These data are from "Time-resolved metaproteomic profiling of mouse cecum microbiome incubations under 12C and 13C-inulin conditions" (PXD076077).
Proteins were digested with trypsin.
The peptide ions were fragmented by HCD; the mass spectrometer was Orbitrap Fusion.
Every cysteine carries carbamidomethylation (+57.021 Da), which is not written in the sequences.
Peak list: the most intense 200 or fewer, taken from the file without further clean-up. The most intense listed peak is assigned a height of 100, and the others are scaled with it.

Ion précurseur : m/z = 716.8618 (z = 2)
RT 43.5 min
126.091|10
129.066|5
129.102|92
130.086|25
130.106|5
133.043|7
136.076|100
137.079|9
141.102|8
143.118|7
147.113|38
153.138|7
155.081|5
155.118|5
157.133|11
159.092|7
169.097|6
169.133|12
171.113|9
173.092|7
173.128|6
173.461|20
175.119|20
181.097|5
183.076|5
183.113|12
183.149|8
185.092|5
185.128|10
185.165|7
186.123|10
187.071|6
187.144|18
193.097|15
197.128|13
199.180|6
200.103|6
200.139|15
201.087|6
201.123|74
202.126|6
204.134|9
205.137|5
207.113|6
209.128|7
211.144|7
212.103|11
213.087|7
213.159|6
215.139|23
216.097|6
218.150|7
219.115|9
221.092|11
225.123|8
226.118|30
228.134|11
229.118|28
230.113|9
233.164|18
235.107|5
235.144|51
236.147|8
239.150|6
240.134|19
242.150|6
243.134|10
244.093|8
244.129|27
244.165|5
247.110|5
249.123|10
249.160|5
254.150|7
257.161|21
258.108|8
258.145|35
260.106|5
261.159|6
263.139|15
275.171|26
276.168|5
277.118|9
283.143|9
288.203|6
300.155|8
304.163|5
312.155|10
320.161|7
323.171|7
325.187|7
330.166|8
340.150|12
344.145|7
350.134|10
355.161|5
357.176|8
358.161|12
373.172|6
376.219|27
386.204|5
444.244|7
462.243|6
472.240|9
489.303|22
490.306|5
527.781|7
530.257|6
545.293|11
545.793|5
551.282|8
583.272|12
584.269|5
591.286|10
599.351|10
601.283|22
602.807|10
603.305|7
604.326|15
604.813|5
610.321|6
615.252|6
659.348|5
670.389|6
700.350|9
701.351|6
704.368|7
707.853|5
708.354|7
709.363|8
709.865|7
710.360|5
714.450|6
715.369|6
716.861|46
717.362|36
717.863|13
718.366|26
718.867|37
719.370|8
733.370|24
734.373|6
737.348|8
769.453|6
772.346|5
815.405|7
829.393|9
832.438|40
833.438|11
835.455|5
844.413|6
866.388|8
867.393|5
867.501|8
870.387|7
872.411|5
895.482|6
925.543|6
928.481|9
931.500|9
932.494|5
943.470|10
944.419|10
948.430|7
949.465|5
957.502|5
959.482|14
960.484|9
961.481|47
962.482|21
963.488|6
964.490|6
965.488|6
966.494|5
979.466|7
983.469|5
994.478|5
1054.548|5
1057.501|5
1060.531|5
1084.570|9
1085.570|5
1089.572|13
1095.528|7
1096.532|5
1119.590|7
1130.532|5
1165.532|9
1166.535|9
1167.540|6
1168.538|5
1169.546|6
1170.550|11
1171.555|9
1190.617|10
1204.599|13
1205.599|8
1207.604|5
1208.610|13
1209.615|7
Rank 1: DLDKEVEDLTQK, 99%
PTMs: none
Molecular formula: C60H101N15O25
Matched intensity: 40%
Measured neutral mass: 1431.709 Da
Stretches of unproven order: none
Annotation:
147.11 y1+ +K
275.17 y2+ +Q
376.22 y3+ +T
489.30 y4+ +L
604.33 y5+ +D
733.37 y6+ +E
832.44 y7+ +V
961.48 y8+ +E
1089.57 y9+ +K
545.29 y9++
1204.60 y10+ +D
602.81 y10++
659.35 y11++ +L
229.12 b2+ +DL
344.15 b3+ +D
472.24 b4+ +K
601.28 b5+ +E
700.35 b6+ +V
829.39 b7+ +E
944.42 b8+ +D
1057.50 b9+ +L
129.10 y1-H2O+
130.09 y1-NH3+
257.16 y2-H2O+
258.15 y2-NH3+
943.47 y8-H2O+
583.27 b5-H2O+
201.12 a2+
444.24 a4+
707.85 prec-H2O++
708.35 prec-NH3++
716.86 prec++
312.16 int. DLT-H2O
330.17 int. DLT
340.15 int. EVE-H2O
355.16 int. DKE-H2O
358.16 int. EVE
373.17 int. DKE
130.11 y1-H2O+ iso1
202.13 a2+ iso1
490.31 y4+ iso1
545.79 y9++ iso1
603.31 y10++ iso1
701.35 b6+ iso1
717.36 prec++ iso1
717.86 prec++ iso2
734.37 y6+ iso1
833.44 y7+ iso1
962.48 y8+ iso1
963.49 y8+ iso2
964.49 y8+ iso3
1205.60 y10+ iso1